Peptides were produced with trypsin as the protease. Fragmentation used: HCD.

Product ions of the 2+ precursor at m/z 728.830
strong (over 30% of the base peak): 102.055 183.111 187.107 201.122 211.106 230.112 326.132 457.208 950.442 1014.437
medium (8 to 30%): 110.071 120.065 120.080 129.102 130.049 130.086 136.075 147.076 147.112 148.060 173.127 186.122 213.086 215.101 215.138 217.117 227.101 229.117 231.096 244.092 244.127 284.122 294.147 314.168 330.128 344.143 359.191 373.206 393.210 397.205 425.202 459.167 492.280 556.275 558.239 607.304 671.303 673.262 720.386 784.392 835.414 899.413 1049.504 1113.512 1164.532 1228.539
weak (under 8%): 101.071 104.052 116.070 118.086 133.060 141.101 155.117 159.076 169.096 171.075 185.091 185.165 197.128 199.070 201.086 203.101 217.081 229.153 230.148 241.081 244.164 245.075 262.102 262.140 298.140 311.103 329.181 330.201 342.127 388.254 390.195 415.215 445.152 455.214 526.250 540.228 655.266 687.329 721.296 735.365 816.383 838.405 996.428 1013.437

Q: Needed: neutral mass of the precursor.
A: It is 1455.645 Da, since (m/z − 1.00728) × 2 gives that value.

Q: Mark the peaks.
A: 147.112 y1, 294.147 y2, 457.208 y3, 556.275 y4, 671.303 y5, 784.392 y6, 899.413 y7, 1014.437 y8, 1113.512 y9, 1228.539 y10, 229.117 b2, 344.143 b3, 558.239 b5, 673.262 b6, 129.102 y1-H2O, 130.086 y1-NH3, 230.148 y2-CH4SO, 393.210 y3-CH4SO, 492.280 y4-CH4SO, 607.304 y5-CH4SO, 720.386 y6-CH4SO, 835.414 y7-CH4SO, 950.442 y8-CH4SO, 996.428 y8-H2O, 1049.504 y9-CH4SO, 1164.532 y10-CH4SO, 211.106 b2-H2O, 326.132 b3-H2O, 425.202 b4-H2O, 540.228 b5-H2O, 102.055 a1, 201.122 a2, 187.107 int(VD-CO), 215.101 int(VD), 311.103 int(YM(ox)), 314.168 int(VDV), 330.128 int(DVD), 445.152 int(DVDD), 459.167 int(DDLD), 104.052 imm(M), 136.075 imm(Y)

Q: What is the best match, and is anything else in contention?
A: EVDVDDLDVYM(ox)K
ID confidence: 99%
Alternative assignments: n/a

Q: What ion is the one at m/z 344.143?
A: Identity of m/z 344.143: b3 - the first 3 residues (EVD), charge 1+.

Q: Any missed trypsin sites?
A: Missed cleavages: none.

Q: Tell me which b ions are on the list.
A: b2, b3, b5 and b6.

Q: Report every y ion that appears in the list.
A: y1, y2, y3, y4, y5, y6, y7, y8, y9 and y10.